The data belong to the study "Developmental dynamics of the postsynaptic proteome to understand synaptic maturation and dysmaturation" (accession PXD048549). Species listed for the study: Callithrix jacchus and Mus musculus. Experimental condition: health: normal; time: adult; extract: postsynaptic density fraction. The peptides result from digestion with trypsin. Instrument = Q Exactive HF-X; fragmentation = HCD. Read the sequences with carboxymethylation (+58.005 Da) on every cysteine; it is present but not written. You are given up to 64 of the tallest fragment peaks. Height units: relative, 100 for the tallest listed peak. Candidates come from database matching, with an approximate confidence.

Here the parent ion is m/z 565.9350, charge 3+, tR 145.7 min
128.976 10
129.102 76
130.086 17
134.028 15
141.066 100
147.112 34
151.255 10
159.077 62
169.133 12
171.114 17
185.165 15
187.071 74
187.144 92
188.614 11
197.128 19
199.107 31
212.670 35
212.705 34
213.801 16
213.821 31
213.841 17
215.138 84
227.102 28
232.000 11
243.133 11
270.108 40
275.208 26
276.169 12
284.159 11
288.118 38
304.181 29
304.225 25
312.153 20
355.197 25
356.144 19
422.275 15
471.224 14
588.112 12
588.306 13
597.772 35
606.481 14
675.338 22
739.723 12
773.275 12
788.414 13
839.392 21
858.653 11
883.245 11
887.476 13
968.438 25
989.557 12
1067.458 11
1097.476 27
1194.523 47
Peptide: ADTLTPEECQQFKK - 99%
Modifications: only the fixed ones
Theoretical neutral mass: 1694.7822 Da
Mass error: +0.6 ppm
Matched intensity: 39%
Cleavages seen: 9 of 13
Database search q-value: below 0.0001
Precursor neutral mass: 1694.783 Da
Interpreted peaks:
* 129.10 = y1-H2O
* 130.09 = y1-NH3
* 147.11 = y1
* 159.08 = a2
* 187.07 = b2
* 270.11 = b3-H2O
* 275.21 = y2
* 288.12 = b3
* 356.14 = int. PEE
* 422.28 = y3
* 597.77 = y9²⁺
* 773.28 = int. PEECQQ
* 839.39 = y6
* 968.44 = y7
* 1097.48 = y8
* 1194.52 = y9